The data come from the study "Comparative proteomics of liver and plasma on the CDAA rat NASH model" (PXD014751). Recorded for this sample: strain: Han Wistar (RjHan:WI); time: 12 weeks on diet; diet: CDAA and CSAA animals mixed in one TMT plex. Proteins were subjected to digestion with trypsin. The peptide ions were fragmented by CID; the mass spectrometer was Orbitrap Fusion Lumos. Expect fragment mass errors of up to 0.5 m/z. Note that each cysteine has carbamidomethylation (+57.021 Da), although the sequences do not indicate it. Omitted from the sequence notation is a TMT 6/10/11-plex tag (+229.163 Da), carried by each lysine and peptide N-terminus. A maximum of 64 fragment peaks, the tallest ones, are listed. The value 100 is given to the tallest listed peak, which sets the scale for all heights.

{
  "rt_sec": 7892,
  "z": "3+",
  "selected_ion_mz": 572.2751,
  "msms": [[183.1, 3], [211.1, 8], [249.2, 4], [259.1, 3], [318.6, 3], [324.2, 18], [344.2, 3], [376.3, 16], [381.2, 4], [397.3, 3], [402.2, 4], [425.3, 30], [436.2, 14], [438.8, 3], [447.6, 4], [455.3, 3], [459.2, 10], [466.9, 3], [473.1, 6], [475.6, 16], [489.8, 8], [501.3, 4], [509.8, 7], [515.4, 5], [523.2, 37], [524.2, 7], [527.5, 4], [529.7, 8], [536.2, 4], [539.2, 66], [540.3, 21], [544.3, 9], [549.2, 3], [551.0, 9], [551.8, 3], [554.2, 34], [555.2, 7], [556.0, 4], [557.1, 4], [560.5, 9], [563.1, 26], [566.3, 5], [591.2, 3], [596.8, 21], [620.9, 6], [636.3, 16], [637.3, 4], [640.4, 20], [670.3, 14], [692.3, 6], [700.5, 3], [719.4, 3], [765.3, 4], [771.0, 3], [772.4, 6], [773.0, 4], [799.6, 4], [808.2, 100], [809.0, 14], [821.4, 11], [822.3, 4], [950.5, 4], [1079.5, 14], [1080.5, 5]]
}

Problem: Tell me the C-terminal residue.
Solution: Arginine, written R.

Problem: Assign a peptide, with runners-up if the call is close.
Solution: VDFTEEEISNM[+15.9949]R
Assignment confidence: firm, 99%

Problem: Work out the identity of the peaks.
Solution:
  318.6 y5++
  436.2 y3+
  447.6 y7++
  475.6 b6++
  523.2 y4+
  524.2 y4+ isotope
  554.2 y9-H2O++ or y9-NH3++
  563.1 y9++
  591.2 b3+
  596.8 b8++
  636.3 y5+
  637.3 y5+ isotope
  640.4 b9++
  692.3 b4+
  765.3 y6+
  771.0 b11++
  821.4 b5+
  822.3 b5+ isotope
  950.5 b6+
  1079.5 b7+
  1080.5 b7+ isotope

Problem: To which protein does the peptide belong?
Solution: IQ motif containing GTPase activating protein 2 (Iqgap2, A0A8I6AM38), residues 172 to 183; it is shared, with other genes numbering 1.

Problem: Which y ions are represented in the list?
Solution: y3, y4, y5, y6, y7 and y9.

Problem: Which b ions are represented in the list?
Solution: b3, b4, b5, b6, b7, b8, b9 and b11.